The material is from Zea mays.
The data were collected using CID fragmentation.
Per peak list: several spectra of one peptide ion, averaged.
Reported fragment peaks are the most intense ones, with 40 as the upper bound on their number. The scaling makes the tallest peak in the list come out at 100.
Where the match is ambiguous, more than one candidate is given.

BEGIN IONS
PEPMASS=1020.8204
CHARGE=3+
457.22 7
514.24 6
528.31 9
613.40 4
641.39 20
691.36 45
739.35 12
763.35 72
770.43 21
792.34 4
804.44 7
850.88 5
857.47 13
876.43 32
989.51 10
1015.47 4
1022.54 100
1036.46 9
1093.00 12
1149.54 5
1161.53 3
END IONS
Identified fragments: y7 (763.35), y8 +I (876.43), y9 +I (989.51), y21(2+) (1161.53), b4 (457.22), b5 +G (514.24), b7 +PQ (739.35)
Matches: {"DVLEGPQPMEEFASAVENQIIPDTSTSR": "possible"}